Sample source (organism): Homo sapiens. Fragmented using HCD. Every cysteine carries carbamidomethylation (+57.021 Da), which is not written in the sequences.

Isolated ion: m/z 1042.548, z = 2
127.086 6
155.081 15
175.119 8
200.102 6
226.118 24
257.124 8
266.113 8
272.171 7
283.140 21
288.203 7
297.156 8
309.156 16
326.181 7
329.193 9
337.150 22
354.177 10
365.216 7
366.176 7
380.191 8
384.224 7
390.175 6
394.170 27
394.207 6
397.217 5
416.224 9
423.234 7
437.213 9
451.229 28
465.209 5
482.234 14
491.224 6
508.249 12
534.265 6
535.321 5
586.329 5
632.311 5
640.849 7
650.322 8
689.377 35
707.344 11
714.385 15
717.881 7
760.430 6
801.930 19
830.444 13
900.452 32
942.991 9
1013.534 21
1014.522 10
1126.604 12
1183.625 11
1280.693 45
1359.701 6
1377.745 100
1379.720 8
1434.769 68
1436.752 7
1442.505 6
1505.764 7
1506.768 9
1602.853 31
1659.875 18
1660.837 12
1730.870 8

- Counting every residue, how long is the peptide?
  23 residues long.

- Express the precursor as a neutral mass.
  It comes to 2083.081 Da, via (m/z − 1.00728) × 2.

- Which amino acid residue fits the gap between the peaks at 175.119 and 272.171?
  They sit 97.052 apart, and that matches proline (P) (residue mass 97.053).

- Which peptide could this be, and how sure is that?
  {"AQGPAGPAGPPGLIGEQGISGPR": "very high, 99%"}

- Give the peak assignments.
  175.119 y1 | 272.171 y2 | 329.193 y3 | 416.224 y4 | 586.329 y6 | 714.385 y7 | 900.452 y9 | 1013.534 y10 | 1280.693 y13 | 640.849 y13(2+) | 1377.745 y14 | 689.377 y14(2+) | 1434.769 y15 | 717.881 y15(2+) | 1602.853 y17 | 801.930 y17(2+) | 1659.875 y18 | 830.444 y18(2+) | 942.991 y21(2+) | 200.102 b2 | 257.124 b3 | 354.177 b4 | 482.234 b6 | 650.322 b8 | 707.344 b9 | 337.150 b4-17 | 465.209 b6-17 | 632.311 b8-18 | 326.181 a4 | 127.086 int. GP-28 | 155.081 int. GP | 226.118 int. GPA | 283.140 int. QGP | 297.156 int. AGPA | 309.156 int. GPPG | 365.216 int. PPGL | 394.207 int. PAGPA | 451.229 int. PAGPAG | 535.321 int. PPGLIG

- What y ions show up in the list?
  y1, y2, y3, y4, y6, y7, y9, y10, y13, y14, y15, y17, y18 and y21.

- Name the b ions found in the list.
  b2, b3, b4, b6, b8 and b9.

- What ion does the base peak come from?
  Ion y14 is the peak at m/z 1377.745: the last 14 residues (PPGLIGEQGISGPR), charge 1+.